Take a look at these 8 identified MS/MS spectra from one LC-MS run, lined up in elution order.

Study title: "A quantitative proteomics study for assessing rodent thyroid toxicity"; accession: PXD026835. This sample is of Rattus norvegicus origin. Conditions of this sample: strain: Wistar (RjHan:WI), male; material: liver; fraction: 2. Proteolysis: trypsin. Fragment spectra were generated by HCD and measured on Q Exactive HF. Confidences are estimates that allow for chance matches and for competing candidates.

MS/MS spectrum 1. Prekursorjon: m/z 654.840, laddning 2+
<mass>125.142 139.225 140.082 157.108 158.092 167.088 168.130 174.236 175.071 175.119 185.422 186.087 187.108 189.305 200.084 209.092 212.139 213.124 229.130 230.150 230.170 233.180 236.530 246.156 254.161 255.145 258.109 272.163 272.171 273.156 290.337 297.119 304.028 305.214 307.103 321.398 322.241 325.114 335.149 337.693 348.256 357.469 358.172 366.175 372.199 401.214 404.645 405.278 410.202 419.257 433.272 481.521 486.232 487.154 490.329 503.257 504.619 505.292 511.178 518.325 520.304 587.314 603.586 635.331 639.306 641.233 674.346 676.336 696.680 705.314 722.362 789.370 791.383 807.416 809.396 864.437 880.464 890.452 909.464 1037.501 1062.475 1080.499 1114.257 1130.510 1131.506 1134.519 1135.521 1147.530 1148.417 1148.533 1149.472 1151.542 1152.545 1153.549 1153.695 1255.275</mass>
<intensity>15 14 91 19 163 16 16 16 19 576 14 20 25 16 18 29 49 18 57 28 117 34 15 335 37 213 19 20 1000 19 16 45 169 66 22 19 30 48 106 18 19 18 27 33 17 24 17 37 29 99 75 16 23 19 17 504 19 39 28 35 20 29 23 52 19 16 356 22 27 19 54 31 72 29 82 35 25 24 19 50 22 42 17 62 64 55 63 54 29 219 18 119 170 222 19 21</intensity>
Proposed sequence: [+304.2071]-QSDSSVEPR
Confidence: very high
Mods: a TMTpro tag on the N-terminus
Explained intensity: 44%
Bond coverage: 8 of 8
Order not fixed by the main ion series: none
Fragment assignments: 175.12 [y1], 272.17 [y2], 401.21 [y3], 587.31 [y5], 674.35 [y6], 789.37 [y7], 433.27 [b1], 520.30 [b2], 635.33 [b3], 722.36 [b4], 809.40 [b5], 1037.50 [b7], 157.11 [y1-H2O], 158.09 [y1-NH3], 254.16 [y2-H2O], 255.15 [y2-NH3], 791.38 [b5-H2O], 890.45 [b6-H2O], 405.28 [a1], 175.07 [SS internal], 187.11 [SV internal], 305.21 [cleaved tag]
Probable co-eluting peptide: [+304.2071]-NVSSDGAEAR (2+, m/z 655.34): 246.16 [y2], 503.26 [y5], 518.33 [b2], 705.31 [y7], 807.42 [b5], 864.44 [b6]

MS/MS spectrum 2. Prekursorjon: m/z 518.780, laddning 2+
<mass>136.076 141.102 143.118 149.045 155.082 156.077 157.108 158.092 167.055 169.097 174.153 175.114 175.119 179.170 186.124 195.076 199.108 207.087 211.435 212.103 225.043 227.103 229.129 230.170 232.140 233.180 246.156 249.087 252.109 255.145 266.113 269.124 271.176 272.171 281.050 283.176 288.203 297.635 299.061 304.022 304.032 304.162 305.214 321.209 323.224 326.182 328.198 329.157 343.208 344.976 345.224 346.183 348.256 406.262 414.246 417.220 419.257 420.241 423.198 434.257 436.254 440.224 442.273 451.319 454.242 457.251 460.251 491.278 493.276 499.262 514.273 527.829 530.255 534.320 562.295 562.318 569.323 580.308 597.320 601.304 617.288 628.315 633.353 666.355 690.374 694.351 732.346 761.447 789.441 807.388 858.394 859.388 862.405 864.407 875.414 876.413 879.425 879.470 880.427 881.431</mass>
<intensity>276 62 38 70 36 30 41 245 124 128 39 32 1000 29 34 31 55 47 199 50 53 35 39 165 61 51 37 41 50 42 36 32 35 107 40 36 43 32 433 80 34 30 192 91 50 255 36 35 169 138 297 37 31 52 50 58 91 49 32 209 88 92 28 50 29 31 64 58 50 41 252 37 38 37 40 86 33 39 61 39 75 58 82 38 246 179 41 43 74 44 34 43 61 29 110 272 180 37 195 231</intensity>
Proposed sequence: [+304.2071]-MGSNPAR
Confidence: very high
Mods: a TMTpro tag on the N-terminus
Explained intensity: 28%
Bond coverage: 6 of 6
Order not fixed by the main ion series: none
Fragment assignments: 175.12 [y1], 246.16 [y2], 343.21 [y3], 457.25 [y4], 229.13 [y4 2+], 601.30 [y6], 436.25 [b1], 493.28 [b2], 580.31 [b3], 694.35 [b4], 157.11 [y1-H2O], 158.09 [y1-NH3], 326.18 [y3-NH3], 440.22 [y4-NH3], 562.30 [b3-H2O], 666.36 [a4], 305.21 [cleaved tag]

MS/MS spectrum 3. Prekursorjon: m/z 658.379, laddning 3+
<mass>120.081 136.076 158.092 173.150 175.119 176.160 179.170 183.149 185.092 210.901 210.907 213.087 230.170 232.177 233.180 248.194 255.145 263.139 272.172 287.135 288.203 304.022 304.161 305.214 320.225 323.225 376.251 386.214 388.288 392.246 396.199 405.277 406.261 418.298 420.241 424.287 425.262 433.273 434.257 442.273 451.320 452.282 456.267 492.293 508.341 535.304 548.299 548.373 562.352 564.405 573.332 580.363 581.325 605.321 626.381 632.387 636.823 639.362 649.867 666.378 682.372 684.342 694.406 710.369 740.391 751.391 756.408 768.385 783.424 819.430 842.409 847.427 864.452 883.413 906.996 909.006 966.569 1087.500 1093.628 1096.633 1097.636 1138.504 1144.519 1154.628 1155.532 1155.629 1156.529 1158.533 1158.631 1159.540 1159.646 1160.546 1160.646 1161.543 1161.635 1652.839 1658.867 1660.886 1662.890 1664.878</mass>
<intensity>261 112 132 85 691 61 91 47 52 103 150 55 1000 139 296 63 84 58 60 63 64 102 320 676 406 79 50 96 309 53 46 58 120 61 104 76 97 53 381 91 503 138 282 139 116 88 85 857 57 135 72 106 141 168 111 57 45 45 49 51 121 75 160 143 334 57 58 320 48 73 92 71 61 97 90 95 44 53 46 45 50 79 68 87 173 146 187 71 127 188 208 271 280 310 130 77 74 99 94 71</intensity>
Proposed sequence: [+304.2071]-FEEHK[+304.2071]NEK[+304.2071]
Confidence: high
Mods: a TMTpro tag on the N-terminus, a TMTpro tag on K5 and a TMTpro tag on K8
Explained intensity: 17%
Bond coverage: 7 of 7
Order not fixed by the main ion series: none
Fragment assignments: 451.32 [y1], 580.36 [y2], 694.41 [y3], 632.39 [y5 2+], 452.28 [b1], 581.33 [b2], 710.37 [b3], 847.43 [b4], 562.35 [y2-H2O], 424.29 [a1], 682.37 [a3], 819.43 [a4], 120.08 [imm(F)], 305.21 [cleaved tag]

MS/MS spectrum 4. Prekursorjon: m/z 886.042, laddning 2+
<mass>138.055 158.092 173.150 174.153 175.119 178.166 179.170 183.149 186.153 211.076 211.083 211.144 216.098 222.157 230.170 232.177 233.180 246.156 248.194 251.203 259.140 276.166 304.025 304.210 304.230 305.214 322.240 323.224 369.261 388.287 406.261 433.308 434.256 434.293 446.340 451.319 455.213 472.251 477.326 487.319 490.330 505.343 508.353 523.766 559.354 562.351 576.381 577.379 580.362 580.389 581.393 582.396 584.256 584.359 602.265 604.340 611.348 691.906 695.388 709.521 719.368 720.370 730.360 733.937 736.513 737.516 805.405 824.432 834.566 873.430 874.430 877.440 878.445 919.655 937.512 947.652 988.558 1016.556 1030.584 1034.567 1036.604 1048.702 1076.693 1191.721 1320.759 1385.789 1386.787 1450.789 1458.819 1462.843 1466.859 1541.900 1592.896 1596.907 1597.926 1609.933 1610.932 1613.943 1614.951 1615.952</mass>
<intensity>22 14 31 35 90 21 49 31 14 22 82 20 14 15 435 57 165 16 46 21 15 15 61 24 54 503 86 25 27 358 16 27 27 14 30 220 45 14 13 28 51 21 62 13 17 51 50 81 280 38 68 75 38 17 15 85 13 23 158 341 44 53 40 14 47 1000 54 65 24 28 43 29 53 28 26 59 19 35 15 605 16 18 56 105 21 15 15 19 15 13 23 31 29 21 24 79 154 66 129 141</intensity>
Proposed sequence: [+304.2071]-K[+304.2071]PLEDEK[+304.2071]
Confidence: very high
Mods: a TMTpro tag on the N-terminus, a TMTpro tag on K1 and a TMTpro tag on K7
Explained intensity: 50%
Bond coverage: 6 of 6
Order not fixed by the main ion series: none
Fragment assignments: 451.32 [y1], 580.36 [y2], 695.39 [y3], 824.43 [y4], 937.51 [y5], 1034.57 [y6], 737.52 [b1], 834.57 [b2], 947.65 [b3], 1076.69 [b4], 1191.72 [b5], 1320.76 [b6], 433.31 [y1-H2O], 434.29 [y1-NH3], 562.35 [y2-H2O], 1016.56 [y6-H2O], 709.52 [a1], 919.66 [a3], 1048.70 [a4], 183.15 [PL-CO internal], 211.14 [PL internal], 455.21 [PLED internal], 584.26 [PLEDE internal], 305.21 [cleaved tag]

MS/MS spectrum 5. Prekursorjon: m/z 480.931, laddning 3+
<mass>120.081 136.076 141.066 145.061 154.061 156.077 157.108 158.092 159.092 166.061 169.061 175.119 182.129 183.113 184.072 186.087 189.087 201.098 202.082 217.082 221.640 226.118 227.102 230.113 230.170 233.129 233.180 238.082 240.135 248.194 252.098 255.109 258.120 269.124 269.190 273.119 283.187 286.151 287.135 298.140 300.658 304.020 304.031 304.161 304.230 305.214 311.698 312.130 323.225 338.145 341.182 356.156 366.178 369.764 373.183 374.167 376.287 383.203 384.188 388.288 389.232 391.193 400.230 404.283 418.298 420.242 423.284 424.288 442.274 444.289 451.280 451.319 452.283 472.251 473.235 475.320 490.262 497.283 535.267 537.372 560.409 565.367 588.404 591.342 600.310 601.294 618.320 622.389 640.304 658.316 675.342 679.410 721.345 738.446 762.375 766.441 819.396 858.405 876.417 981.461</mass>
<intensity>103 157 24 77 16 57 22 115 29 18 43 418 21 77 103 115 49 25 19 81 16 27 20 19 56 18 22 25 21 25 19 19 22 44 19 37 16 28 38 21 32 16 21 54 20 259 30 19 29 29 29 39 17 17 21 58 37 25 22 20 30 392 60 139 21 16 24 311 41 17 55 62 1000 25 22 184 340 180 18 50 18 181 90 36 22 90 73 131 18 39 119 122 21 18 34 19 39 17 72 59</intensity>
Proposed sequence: [+304.2071]-FIGGSGQVSER
Confidence: very high
Mods: a TMTpro tag on the N-terminus
Explained intensity: 67%
Bond coverage: 10 of 10
Order not fixed by the main ion series: none
Fragment assignments: 175.12 [y1], 304.16 [y2], 391.19 [y3], 490.26 [y4], 618.32 [y5], 675.34 [y6], 762.38 [y7], 819.40 [y8], 876.42 [y9], 452.28 [b1], 565.37 [b2], 622.39 [b3], 679.41 [b4], 766.44 [b5], 157.11 [y1-H2O], 158.09 [y1-NH3], 286.15 [y2-H2O], 287.14 [y2-NH3], 373.18 [y3-H2O], 374.17 [y3-NH3], 472.25 [y4-H2O], 473.24 [y4-NH3], 600.31 [y5-H2O], 601.29 [y5-NH3], 300.66 [y5-H2O 2+], 658.32 [y6-NH3], 858.41 [y9-H2O], 424.29 [a1], 537.37 [a2], 738.45 [a5], 145.06 [GS internal], 184.07 [GGS-H2O internal], 186.09 [GQ internal], 189.09 [SE-CO internal], 202.08 [GGS internal], 217.08 [SE internal], 255.11 [SGQ-H2O internal], 273.12 [SGQ internal], 120.08 [imm(F)], 305.21 [cleaved tag]

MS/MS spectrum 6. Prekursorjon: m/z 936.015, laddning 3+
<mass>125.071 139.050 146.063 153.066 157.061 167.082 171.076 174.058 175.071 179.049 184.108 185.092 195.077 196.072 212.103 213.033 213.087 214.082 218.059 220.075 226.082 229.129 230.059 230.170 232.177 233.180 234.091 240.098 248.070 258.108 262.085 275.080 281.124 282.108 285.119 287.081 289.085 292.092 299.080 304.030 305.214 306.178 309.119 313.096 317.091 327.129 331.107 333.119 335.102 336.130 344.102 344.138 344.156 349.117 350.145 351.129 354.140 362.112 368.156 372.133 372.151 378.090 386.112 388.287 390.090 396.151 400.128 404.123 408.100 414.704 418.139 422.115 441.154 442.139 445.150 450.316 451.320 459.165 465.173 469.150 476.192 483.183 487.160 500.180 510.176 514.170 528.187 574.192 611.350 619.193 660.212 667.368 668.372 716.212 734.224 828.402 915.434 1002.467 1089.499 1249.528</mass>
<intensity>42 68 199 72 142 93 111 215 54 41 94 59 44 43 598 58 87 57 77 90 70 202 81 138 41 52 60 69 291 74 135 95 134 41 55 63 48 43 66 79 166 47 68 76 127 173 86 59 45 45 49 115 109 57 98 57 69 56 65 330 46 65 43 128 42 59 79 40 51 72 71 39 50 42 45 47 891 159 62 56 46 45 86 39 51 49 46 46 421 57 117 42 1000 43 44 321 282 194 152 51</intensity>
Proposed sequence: [+42.0106]-MDPNC[+57.0215]SC[+57.0215]STGGSC[+57.0215]TC[+57.0215]SSSC[+57.0215]GC[+57.0215]K[+304.2071]
Confidence: very high
Mods: acetylation on the N-terminus, carbamidomethylation on C5, carbamidomethylation on C7, carbamidomethylation on C13, carbamidomethylation on C15, carbamidomethylation on C19, carbamidomethylation on C21 and a TMTpro tag on K22
Explained intensity: 50%
Bond coverage: 12 of 21
Order not fixed by the main ion series: P3-N4, S6-T14
Fragment assignments: 451.32 [y1], 611.35 [y2], 306.18 [y2 2+], 668.37 [y3], 828.40 [y4], 414.70 [y4 2+], 915.43 [y5], 1002.47 [y6], 1089.50 [y7], 1249.53 [y8], 174.06 [b1], 289.09 [b2], 500.18 [b4], 660.21 [b5], 146.06 [a1], 317.09 [SC[+57.0215]S-H2O internal], 327.13 [DPN internal], 331.11 [C[+57.0215]ST-H2O internal], 335.10 [SC[+57.0215]S internal], 344.10 [NC[+57.0215]S-H2O internal], 349.12 [C[+57.0215]ST internal], 362.11 [NC[+57.0215]S internal], 372.13 [PNC[+57.0215] internal], 378.09 [C[+57.0215]GC[+57.0215] internal], 390.09 [C[+57.0215]SC[+57.0215]-H2O internal], 408.10 [C[+57.0215]SC[+57.0215] internal], 422.12 [C[+57.0215]TC[+57.0215] internal], 459.17 [PNC[+57.0215]S internal], 487.16 [DPNC[+57.0215] internal], 619.19 [PNC[+57.0215]SC[+57.0215] internal], 305.21 [cleaved tag]

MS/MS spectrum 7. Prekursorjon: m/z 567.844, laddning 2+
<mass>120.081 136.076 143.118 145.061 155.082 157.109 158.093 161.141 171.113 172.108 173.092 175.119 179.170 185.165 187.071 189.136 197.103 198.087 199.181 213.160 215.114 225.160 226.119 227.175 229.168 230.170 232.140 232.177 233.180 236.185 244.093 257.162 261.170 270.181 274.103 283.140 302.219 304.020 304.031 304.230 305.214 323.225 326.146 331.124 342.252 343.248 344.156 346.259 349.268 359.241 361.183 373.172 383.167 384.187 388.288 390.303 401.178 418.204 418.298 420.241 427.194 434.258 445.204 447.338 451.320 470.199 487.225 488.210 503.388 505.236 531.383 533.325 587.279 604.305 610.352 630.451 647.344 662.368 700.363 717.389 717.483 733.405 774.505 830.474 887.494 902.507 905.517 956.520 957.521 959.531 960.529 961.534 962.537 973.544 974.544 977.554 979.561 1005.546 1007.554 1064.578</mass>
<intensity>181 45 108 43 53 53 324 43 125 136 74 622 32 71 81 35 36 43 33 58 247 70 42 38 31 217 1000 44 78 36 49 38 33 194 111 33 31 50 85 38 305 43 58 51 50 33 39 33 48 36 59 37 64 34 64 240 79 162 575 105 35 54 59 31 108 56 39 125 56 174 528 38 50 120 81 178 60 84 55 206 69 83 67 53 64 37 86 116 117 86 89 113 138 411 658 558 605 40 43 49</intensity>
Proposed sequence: [+304.2071]-LLVSGEGR
Confidence: very high
Mods: a TMTpro tag on the N-terminus
Explained intensity: 47%
Bond coverage: 7 of 7
Order not fixed by the main ion series: none
Fragment assignments: 175.12 [y1], 232.14 [y2], 361.18 [y3], 418.20 [y4], 505.24 [y5], 604.31 [y6], 717.39 [y7], 418.30 [b1], 531.38 [b2], 630.45 [b3], 717.48 [b4], 774.51 [b5], 157.11 [y1-H2O], 158.09 [y1-NH3], 215.11 [y2-NH3], 344.16 [y3-NH3], 401.18 [y4-NH3], 487.23 [y5-H2O], 488.21 [y5-NH3], 587.28 [y6-NH3], 700.36 [y7-NH3], 390.30 [a1], 503.39 [a2], 145.06 [SG internal], 185.17 [LV-CO internal], 187.07 [GE internal], 213.16 [LV internal], 244.09 [GEG internal], 274.10 [SGE internal], 331.12 [SGEG internal], 373.17 [VSGE internal], 305.21 [cleaved tag]

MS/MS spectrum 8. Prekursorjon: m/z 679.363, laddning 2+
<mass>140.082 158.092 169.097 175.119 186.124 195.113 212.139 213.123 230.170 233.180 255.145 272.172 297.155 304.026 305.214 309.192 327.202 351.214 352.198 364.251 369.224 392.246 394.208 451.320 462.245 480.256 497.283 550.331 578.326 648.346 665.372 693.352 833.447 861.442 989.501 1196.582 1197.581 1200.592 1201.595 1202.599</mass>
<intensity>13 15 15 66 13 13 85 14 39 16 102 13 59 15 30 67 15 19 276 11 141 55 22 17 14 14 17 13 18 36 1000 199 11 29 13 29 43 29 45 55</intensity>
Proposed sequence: [+304.2071]-SWDPAQPPR
Confidence: very high
Mods: a TMTpro tag on the N-terminus
Explained intensity: 81%
Bond coverage: 7 of 8
Order not fixed by the main ion series: P4-A5
Fragment assignments: 175.12 [y1], 272.17 [y2], 369.22 [y3], 497.28 [y4], 665.37 [y6], 392.25 [b1], 578.33 [b2], 693.35 [b3], 861.44 [b5], 989.50 [b6], 158.09 [y1-NH3], 255.15 [y2-NH3], 351.21 [y3-H2O], 352.20 [y3-NH3], 480.26 [y4-NH3], 648.35 [y6-NH3], 364.25 [a1], 550.33 [a2], 833.45 [a5], 169.10 [PA internal], 195.11 [PP internal], 297.16 [PAQ internal], 394.21 [PAQP internal], 305.21 [cleaved tag]